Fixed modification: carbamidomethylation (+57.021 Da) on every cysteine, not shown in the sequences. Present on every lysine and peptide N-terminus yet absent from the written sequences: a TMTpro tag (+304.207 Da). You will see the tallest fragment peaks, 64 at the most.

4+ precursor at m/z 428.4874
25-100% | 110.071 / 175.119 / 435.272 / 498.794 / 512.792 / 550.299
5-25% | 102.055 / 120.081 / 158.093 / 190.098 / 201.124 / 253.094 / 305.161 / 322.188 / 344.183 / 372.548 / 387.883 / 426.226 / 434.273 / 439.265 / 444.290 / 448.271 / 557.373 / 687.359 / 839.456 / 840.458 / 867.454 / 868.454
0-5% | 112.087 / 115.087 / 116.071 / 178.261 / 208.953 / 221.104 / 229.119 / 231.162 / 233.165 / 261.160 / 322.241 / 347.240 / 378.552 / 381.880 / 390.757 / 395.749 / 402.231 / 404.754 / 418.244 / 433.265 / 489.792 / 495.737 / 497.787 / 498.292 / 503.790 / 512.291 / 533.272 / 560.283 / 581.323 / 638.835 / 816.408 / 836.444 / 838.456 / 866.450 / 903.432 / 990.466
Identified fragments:
102.055 imm. E
110.071 imm. H
112.087 imm. R-17
120.081 imm. F
158.093 y1-17
175.119 y1
201.124 internal DI-28
229.119 internal DI
231.162 b1^2
233.165 internal IF-28
253.094 internal HD
261.160 internal IF
305.161 y2-17
322.188 y2
344.183 y5^2
387.883 b7^3
395.749 b4-18^2
404.754 b4^2
418.244 y3-17
426.226 b8^3
435.272 y3
439.265 b5-18^2
448.271 b5^2
495.737 y8^2
503.790 b6-18^2
512.792 b6^2
533.272 y4-17
550.299 y4
557.373 b2-17
581.323 b7^2
638.835 b8^2
687.359 y5
816.408 y6
903.432 y7
990.466 y8
Call: RIFSSEHDIFR
ID confidence: high, 99%
Modified residues: only the fixed ones; Formula: C71[13C]7H120N20[15N]2O21; Precursor error: +1.8 ppm; Matched intensity: 73%; Bond coverage: 9 of 10; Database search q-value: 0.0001; Source protein: Long-chain specific acyl-CoA dehydrogenase, mitochondrial (Acadl, P51174); Location: 51-61; Organism: Mus musculus; Order taken from the database: I2-F3

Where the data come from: Source organism: Mus musculus. Experimental condition: material: heart. The digesting enzyme was trypsin. MS instrument: Orbitrap Fusion Lumos | fragmentation: HCD.